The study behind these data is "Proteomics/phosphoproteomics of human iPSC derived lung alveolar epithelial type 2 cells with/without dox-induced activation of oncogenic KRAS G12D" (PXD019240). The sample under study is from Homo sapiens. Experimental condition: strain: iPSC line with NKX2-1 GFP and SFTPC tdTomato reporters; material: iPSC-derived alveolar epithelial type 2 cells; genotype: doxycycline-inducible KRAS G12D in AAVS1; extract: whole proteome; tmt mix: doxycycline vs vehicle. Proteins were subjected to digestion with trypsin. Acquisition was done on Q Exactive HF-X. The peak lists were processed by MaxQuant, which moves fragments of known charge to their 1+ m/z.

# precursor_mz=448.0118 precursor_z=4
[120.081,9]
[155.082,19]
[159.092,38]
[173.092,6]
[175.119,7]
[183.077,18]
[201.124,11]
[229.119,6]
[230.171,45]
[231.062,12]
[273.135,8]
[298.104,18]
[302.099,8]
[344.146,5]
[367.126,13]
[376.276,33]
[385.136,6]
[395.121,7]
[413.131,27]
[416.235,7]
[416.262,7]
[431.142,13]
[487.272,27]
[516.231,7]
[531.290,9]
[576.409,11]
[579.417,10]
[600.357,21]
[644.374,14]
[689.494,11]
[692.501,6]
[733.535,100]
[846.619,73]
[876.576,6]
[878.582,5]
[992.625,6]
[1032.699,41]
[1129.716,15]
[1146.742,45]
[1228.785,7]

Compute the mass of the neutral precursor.
1788.018 Da, from (m/z − 1.00728) × 4.

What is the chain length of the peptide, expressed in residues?
The peptide has 11 residues.

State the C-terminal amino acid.
Residue: lysine (K).

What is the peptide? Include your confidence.
EADDIVNWLK[+229.1629]K[+229.1629]
Match probability: 99%

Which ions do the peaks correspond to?
733.535 y2 | 846.619 y3 | 230.171 tag ion | 1146.742 y5 | 1032.699 y4 | 159.092 Imm-W | 376.276 y1 | 413.131 b4-H2O | 298.104 b3-H2O | 183.077 b2-H2O | 1129.716 y5-NH3 | 431.142 b4 | 231.062 internal DD | 201.124 internal DI-CO | 302.099 internal ADD | 1228.785 y6-NH3 | 173.092 a2 | 229.119 internal DI | 344.146 internal DDI

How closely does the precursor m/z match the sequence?
By calculation the m/z is 448.0120, which means an error of -0.4 ppm.